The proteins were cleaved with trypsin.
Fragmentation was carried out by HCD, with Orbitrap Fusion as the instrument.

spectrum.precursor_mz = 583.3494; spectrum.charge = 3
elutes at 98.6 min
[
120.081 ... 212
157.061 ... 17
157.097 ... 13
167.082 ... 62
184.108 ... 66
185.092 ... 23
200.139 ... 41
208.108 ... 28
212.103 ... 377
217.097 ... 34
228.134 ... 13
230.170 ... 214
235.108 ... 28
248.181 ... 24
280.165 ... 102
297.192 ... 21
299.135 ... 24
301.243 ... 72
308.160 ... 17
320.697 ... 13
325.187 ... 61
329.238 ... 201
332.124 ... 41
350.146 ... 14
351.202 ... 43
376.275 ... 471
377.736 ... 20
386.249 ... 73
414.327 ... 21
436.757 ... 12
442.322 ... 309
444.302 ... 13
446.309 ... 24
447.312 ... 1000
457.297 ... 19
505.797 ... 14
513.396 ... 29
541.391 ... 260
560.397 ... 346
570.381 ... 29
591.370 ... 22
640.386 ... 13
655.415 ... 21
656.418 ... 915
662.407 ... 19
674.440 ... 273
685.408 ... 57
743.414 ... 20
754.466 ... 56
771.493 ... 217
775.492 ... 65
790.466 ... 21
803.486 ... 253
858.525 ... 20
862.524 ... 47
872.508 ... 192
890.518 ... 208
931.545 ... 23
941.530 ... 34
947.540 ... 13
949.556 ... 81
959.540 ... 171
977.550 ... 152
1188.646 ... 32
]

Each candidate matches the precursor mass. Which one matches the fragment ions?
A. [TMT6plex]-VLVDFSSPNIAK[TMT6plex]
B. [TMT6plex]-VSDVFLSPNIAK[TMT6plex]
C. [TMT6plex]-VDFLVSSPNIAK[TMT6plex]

Which one? A, [TMT6plex]-VLVDFSSPNIAK[TMT6plex]. Matched b and y ions by option: 15 for A, 11 for B and 12 for C.

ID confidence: 0.99
Matched peaks: immonium F 120.081, SP-CO internal 157.097, SP-H2O internal 167.082, PN-CO internal 184.108, SP internal 185.092, NI-CO internal 200.139, PN internal 212.103, FS-H2O internal 217.097, NI internal 228.134, whole tag 230.170, FS internal 235.108, SPN internal 299.135, a1 301.243, PNI internal 325.187, b1 329.238, y1 376.275, y5-NH3(2+) 377.736, y5(2+) 386.249, a2 414.327, b2 442.322, y2 447.312, a3 513.396, b3 541.391, y3 560.397, b4 656.418, y4 674.440, y5-NH3 754.466, y5 771.493, a5 775.492, b5 803.486, y6 858.525, a6 862.524, b6-H2O 872.508, b6 890.518, a7 949.556, b7-H2O 959.540, b7 977.550, b9 1188.646